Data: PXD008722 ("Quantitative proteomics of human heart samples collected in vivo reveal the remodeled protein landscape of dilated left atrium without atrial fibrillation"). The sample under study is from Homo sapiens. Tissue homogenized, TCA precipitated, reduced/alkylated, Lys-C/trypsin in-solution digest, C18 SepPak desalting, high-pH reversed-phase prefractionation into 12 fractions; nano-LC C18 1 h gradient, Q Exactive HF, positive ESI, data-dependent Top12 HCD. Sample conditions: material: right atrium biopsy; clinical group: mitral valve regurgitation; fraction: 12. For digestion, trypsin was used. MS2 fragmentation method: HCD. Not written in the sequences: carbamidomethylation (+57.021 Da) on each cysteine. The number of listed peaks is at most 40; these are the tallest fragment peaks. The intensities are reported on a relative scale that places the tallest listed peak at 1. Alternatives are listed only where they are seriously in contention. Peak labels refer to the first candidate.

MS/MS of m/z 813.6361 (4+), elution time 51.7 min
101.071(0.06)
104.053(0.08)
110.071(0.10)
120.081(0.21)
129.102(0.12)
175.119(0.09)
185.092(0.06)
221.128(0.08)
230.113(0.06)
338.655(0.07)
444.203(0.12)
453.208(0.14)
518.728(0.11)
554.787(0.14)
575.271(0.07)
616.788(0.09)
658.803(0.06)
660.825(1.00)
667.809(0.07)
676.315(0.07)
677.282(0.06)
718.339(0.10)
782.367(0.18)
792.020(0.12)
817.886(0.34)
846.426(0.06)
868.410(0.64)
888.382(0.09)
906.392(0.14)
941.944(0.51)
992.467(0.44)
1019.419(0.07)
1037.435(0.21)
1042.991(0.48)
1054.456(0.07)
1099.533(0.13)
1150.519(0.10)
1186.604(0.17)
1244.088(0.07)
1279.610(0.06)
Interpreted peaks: y(1) 175.119; y(8)^2 554.787; y(10)^2 660.825; y(11)^2 718.339; y(12)^2 782.367; y(13)^2 817.886; y(14)^2 868.410; y(15)^2 941.944; y(16)^2 992.467; y(17)^2 1042.991; y(18)^2 1099.533; y(21)^2 1244.088; y(22)^2 1279.610; b(10) 1054.456; b(6)-NH3 677.282; b(6)-H2O^2 338.655; b(9)-NH3 906.392; b(9)-H2O^2 453.208; b(10)-NH3 1037.435; b(10)-H2O^2 518.728; b(11)-H2O^2 575.271; a(1) 101.071; a(2) 230.113; immonium M 104.053; immonium H 110.071; immonium F 120.081
ID: QEEGLHAGTMLTTFTAQDPDRYMQQNIR, 0.99
Molecular formula: C137H215N41O47S2
Calculated monoisotopic mass: 3250.5135 Da
Backbone bonds with an ion: 13 of 27
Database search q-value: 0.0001
Source protein: Cadherin-2 (CDH2, P19022)
Species: Homo sapiens
Observed mass: 3250.515 Da
Order not shown by the fragments: Q1-H6, G8-M10, P19-D20, R21-I27